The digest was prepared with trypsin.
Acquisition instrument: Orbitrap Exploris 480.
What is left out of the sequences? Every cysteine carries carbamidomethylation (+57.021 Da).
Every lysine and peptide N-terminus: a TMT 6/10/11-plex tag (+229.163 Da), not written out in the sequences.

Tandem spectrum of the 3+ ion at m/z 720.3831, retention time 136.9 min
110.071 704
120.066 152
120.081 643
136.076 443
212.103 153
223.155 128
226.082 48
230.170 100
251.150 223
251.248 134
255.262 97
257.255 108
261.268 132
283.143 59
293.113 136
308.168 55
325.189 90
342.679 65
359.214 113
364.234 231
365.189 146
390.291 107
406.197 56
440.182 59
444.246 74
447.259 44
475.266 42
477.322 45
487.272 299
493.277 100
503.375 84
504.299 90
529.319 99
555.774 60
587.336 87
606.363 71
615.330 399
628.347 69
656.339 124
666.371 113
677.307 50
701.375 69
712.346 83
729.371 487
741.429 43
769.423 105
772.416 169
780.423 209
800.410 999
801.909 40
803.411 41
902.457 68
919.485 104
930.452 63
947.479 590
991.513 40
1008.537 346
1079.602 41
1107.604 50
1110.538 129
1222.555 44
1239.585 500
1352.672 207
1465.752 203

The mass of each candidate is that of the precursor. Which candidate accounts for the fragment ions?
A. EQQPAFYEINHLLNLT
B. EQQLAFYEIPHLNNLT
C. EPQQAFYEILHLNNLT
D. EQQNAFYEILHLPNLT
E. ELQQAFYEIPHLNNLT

EQQNAFYEILHLPNLT, candidate D.

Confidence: almost certain, 99%
Fragment matches: y1 +T (120.066), y4 +PNL (444.246), b1 +E (359.214), b2 +Q (487.272), b3 +Q (615.330), b4 +N (729.371), b5 +A (800.410), b6 +F (947.479), b7 +Y (1110.538), b8 +E (1239.585), b9 +I (1352.672), b10 +L (1465.752), b11²⁺ +H (801.909), b4-NH3 (712.346), b6-NH3 (930.452), b8-NH3 (1222.555), a3 (587.336), a4 (701.375), a5 (772.416), a6 (919.485), internal PN (212.103), internal LH-CO (223.155), internal LH (251.150), internal YE (293.113), internal LPN (325.189), internal ILH (364.234), internal YEI (406.197), internal FYE (440.182), internal ILHL (477.322), internal EILH (493.277), immonium H (110.071), immonium F (120.081), immonium Y (136.076), intact tag (230.170)